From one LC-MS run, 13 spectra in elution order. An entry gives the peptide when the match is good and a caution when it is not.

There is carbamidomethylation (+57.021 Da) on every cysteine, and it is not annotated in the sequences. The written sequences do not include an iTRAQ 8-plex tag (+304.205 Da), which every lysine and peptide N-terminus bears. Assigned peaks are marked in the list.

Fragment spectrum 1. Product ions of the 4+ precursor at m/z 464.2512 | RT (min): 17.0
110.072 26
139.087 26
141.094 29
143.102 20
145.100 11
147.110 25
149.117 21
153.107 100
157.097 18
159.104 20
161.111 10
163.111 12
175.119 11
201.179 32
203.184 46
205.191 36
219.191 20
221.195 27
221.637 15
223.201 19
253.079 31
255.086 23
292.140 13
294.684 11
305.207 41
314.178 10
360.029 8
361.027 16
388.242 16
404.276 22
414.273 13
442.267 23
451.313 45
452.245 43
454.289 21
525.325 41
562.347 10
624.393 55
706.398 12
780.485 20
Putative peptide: no reliable match
Neutral mass: 1852.976 Da

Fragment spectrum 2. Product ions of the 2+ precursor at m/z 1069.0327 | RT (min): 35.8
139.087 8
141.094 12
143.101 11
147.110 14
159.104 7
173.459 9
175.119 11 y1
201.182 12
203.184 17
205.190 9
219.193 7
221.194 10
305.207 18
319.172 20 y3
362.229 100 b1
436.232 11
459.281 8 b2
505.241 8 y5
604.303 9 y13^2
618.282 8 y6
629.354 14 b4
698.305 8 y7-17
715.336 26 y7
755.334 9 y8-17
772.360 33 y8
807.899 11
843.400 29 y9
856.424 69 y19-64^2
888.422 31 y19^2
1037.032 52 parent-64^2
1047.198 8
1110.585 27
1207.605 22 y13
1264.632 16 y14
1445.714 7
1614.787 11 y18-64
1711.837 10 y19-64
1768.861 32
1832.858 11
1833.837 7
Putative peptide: GPP(+15.99)GPM(+15.99)GPPGLAGPP(+15.99)GESGR, probability 60%; or GPP(+15.99)GP(+15.99)MGPPGLAGPP(+15.99)GESGR, probability 15%
The peaks do not settle the modification site.
Neutral mass: 2136.051 Da

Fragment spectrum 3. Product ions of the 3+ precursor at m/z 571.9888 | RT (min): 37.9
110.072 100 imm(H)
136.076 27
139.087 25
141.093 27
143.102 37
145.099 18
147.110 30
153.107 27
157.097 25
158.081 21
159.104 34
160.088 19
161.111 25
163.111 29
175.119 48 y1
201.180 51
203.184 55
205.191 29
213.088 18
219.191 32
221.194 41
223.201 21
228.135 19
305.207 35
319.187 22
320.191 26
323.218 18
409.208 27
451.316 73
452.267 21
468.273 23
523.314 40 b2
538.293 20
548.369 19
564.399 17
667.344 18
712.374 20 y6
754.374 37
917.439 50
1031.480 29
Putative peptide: FALQHVDTHALR as its M+2 isotope, probability 30%
Neutral mass: 1712.945 Da (M+2 peak)

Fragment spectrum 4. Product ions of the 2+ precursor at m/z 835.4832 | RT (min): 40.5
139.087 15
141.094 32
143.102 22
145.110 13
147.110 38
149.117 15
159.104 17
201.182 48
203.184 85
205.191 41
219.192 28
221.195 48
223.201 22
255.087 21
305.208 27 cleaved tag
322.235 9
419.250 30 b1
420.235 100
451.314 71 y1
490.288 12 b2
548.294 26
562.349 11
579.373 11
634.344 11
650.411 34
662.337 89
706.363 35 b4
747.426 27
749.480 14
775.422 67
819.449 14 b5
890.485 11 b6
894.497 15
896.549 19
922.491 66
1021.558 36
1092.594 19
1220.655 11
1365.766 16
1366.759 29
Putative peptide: NATDIASQIK as its M+1 isotope, probability 70%; or NATDIASQ(+0.98)IK, probability 10%
Either deamidation, or the instrument picked a heavier isotope.
Neutral mass: 1668.952 Da (M+1 peak)

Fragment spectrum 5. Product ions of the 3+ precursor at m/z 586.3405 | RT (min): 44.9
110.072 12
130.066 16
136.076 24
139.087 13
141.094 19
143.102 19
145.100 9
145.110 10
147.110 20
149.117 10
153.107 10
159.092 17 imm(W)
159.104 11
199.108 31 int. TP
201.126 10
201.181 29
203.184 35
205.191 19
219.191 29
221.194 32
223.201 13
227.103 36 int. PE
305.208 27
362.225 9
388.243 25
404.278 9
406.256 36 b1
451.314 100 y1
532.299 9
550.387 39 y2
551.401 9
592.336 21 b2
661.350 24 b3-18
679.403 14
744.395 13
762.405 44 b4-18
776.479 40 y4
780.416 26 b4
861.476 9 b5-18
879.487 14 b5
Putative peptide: TWSTVTPEVK as its M+1 isotope, probability 99%
Elemental formula: C66[13C]14H130N18[15N]2O23 | Calculated monoisotopic mass: 1755.0028 Da | Intensity explained: 49% | Cleavages seen: 7 of 9 | Neutral mass: 1756.000 Da (M+1 peak) | Order not shown by the fragments: S3-T4, P7-E8

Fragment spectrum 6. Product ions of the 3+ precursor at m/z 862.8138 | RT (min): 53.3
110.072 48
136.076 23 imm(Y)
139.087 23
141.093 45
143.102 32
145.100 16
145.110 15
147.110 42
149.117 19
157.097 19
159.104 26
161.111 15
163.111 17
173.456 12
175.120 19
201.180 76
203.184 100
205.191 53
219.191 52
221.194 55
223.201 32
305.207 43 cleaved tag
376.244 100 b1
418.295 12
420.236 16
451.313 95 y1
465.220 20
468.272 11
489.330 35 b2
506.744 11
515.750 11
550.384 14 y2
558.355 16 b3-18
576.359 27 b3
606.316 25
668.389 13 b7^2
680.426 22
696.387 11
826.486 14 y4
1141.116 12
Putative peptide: AISPDKDNFYFEVK as its M+1 isotope, probability 90%; or AISPDKDN(+0.98)FYFEVK, probability 5%
Either deamidation, or the instrument picked a heavier isotope.
Elemental formula: C99[13C]21H185N26[15N]3O33 | Calculated monoisotopic mass: 2584.4305 Da | Intensity explained: 30% | Cleavages seen: 7 of 13 | Neutral mass: 2585.420 Da (M+1 peak) | Order not shown by the fragments: P4-D7, N8-Y10, F11-E12

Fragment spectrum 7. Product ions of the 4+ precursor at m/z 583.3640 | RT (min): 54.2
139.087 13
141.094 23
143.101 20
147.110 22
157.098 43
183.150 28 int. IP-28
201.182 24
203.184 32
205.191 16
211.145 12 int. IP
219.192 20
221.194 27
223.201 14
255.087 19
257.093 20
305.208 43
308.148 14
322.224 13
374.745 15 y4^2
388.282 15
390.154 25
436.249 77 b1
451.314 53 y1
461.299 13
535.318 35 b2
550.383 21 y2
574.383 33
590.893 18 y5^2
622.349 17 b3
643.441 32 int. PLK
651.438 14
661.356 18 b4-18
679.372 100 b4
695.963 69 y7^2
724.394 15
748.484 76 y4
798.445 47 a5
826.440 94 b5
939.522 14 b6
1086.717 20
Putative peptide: MVSGFIPLKPTVK as its M+1 isotope, probability 99%
Elemental formula: C88[13C]21H185N24[15N]3O25S | Calculated monoisotopic mass: 2328.4371 Da | Intensity explained: 59% | Cleavages seen: 10 of 12 | Neutral mass: 2329.427 Da (M+1 peak) | Order not shown by the fragments: P7-L8, P10-T11

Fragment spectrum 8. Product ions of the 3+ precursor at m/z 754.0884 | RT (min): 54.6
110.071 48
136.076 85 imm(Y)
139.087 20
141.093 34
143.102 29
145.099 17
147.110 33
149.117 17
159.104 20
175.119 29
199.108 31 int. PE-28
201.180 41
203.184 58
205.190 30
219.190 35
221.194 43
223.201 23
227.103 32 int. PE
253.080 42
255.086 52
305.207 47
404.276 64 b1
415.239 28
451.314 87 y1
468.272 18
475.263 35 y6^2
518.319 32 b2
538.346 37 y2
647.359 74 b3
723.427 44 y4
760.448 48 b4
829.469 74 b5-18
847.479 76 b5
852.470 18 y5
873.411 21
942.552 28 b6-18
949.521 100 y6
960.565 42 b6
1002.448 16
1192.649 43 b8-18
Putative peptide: VNELSLYSVPEGQSK as its M+2 isotope, probability 99%
Elemental formula: C86[13C]14H164N24[15N]2O32 | Calculated monoisotopic mass: 2257.2415 Da | Intensity explained: 58% | Cleavages seen: 11 of 14 | Source protein: MICOS complex subunit (APOO, A0A8D1MC70) | Neutral mass: 2259.243 Da (M+2 peak) | Order not shown by the fragments: Y7-V9, G12-Q13

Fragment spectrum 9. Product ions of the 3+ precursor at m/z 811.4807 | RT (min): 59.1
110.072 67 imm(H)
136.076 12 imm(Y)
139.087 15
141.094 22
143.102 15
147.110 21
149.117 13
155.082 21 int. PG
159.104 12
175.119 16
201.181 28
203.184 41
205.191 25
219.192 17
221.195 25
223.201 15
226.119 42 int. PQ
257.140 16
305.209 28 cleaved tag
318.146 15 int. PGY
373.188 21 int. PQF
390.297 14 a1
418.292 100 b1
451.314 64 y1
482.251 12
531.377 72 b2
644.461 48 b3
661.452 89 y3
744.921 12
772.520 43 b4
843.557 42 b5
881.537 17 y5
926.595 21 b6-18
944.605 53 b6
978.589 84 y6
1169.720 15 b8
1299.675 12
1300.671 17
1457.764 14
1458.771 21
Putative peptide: LLLQATPQFHPGYPLK as its M+1 isotope, probability 99%
Elemental formula: C102[13C]14H183N27[15N]2O27 | Calculated monoisotopic mass: 2430.4249 Da | Intensity explained: 70% | Cleavages seen: 11 of 15 | Neutral mass: 2431.420 Da (M+1 peak) | Order not shown by the fragments: P7-Q8, F9-H10, G12-Y13, P14-L15

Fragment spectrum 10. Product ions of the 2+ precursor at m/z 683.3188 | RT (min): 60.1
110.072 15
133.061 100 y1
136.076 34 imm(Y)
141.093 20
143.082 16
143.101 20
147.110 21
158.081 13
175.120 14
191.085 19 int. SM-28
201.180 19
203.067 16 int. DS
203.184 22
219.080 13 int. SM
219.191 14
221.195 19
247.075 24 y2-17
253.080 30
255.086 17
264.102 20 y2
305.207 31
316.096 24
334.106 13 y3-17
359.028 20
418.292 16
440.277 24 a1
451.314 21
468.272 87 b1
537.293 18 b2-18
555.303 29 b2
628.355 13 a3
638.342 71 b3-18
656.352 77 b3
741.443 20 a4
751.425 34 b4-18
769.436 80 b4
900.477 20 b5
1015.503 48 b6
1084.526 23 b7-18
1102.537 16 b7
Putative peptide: YSTLMDSMN, probability 99%
Elemental formula: C50[13C]7H92N13[15N]O20S2 | Calculated monoisotopic mass: 1364.6259 Da | Intensity explained: 69% | Cleavages seen: 8 of 8 | Neutral mass: 1364.623 Da | Order not shown by the fragments: none

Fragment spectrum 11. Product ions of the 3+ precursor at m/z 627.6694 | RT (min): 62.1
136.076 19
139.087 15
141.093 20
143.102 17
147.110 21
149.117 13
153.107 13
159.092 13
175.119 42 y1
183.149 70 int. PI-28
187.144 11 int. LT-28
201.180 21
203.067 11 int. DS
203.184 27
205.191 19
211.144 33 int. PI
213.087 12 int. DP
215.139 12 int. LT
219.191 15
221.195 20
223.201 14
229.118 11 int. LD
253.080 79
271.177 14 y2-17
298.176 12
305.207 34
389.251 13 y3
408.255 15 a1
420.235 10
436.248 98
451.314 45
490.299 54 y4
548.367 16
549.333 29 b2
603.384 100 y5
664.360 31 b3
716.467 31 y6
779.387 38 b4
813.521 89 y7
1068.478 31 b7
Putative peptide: MLDDSSDPILTTIR, probability 99%
Elemental formula: C73[13C]7H137N20[15N]O28S | Calculated monoisotopic mass: 1879.9868 Da | Intensity explained: 54% | Cleavages seen: 9 of 13 | Neutral mass: 1879.986 Da | Order not shown by the fragments: M1-L2, S5-D7, T12-I13

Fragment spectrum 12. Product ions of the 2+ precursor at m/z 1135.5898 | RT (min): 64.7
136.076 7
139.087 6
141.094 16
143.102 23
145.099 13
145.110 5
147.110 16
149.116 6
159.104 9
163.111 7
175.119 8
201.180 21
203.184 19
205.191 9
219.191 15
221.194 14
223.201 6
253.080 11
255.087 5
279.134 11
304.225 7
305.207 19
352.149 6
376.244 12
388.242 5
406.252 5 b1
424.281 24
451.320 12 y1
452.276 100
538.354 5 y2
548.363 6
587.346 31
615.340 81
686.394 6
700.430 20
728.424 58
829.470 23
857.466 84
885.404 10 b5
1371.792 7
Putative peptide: TCGFDFTGALEDISK as its M+1 isotope, probability 60%
Neutral mass: 2269.165 Da (M+1 peak)

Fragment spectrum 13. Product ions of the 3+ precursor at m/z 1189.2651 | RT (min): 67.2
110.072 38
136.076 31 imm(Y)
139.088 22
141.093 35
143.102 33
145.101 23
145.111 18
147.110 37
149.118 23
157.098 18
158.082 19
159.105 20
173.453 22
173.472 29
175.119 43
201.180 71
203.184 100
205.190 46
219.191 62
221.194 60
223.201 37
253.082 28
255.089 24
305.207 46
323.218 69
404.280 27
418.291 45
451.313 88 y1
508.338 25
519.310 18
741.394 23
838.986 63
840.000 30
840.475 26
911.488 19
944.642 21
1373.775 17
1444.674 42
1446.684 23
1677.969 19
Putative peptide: ASNTAEVYFDEVQVPTEN(+0.98)VLGEVGGGFK, probability 25%; or ASN(+0.98)TAEVYFDEVQVPTENVLGEVGGGFK, probability 20%; or EQGSRVLIFSQM(+15.99)TRVLDILEDYCMWR, probability 15%; or ASNTAEVYFDEVQVPTENVLGEVGGGFK as its M+1 isotope, probability 5%
Neutral mass: 3564.773 Da

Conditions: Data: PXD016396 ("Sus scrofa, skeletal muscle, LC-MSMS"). Species sampled: Sus scrofa domesticus. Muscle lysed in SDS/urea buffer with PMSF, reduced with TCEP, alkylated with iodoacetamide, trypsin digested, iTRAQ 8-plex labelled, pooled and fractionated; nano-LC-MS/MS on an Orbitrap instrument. Recorded for this sample: run type: fraction series; strain: Duroc x Landrace x Large White crossbred; material: longissimus dorsi skeletal muscle; multiplexed diets: control (1.31% lysine), lysine deficiency (0.83% lysine), lysine rescue, pooled reference; fraction: 14. Protein digestion was performed with trypsin. MS instrument: Orbitrap Fusion | fragmentation: HCD.